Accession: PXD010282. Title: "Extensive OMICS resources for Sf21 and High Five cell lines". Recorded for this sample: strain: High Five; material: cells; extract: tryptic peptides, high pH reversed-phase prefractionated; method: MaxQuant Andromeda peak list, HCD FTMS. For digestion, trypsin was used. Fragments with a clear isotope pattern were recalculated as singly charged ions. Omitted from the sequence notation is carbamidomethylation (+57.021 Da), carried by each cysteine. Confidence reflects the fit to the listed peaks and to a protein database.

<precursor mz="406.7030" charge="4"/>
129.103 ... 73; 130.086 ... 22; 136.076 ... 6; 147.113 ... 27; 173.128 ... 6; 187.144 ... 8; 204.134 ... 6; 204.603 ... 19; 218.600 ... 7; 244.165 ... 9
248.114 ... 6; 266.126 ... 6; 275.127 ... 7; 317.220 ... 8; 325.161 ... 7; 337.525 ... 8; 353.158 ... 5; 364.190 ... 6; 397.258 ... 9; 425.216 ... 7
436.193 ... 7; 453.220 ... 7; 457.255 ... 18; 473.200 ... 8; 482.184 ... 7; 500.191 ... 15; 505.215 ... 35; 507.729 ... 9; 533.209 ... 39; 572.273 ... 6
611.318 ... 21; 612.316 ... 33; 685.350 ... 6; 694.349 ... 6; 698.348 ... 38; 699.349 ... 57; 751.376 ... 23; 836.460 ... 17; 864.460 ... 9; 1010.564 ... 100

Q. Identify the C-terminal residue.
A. Lysine, i.e. K.

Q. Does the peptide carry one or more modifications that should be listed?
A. Yes: oxidation on M5.

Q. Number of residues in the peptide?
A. Length: 15 residues.

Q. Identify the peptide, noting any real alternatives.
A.
1. GAHSM[+15.9949]NPDRPVEGLK (99%)

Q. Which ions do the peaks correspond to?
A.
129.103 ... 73 y1-H2O; 130.086 ... 22 y1-NH3; 136.076 ... 6 ?; 147.113 ... 27 y1; 173.128 ... 6 ?; 187.144 ... 8 ?; 204.134 ... 6 ?; 204.603 ... 19 ?; 218.600 ... 7 ?; 244.165 ... 9 ?
248.114 ... 6 b3-H2O; 266.126 ... 6 b3; 275.127 ... 7 ?; 317.220 ... 8 y3; 325.161 ... 7 a4; 337.525 ... 8 y9³⁺; 353.158 ... 5 b4; 364.190 ... 6 ?; 397.258 ... 9 ?; 425.216 ... 7 ?
436.193 ... 7 b5-CH4SO; 453.220 ... 7 ?; 457.255 ... 18 y8²⁺; 473.200 ... 8 ?; 482.184 ... 7 b5-H2O; 500.191 ... 15 b5; 505.215 ... 35 ?; 507.729 ... 9 ?; 533.209 ... 39 ?; 572.273 ... 6 ?
611.318 ... 21 ?; 612.316 ... 33 ?; 685.350 ... 6 ?; 694.349 ... 6 int PDRPVE; 698.348 ... 38 ?; 699.349 ... 57 ?; 751.376 ... 23 ?; 836.460 ... 17 ?; 864.460 ... 9 ?; 1010.564 ... 100 y9

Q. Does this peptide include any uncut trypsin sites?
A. None.

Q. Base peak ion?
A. It is y9 at m/z 1010.564: the last 9 residues (PDRPVEGLK), charge 1+.

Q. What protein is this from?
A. Nucleolar GTP-binding protein 2 (LOC113501444, A0A7E5WCK4, Trichoplusia ni), residues 19 to 33.

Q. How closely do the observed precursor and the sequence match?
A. Computed m/z 406.7031, giving -0.4 ppm error.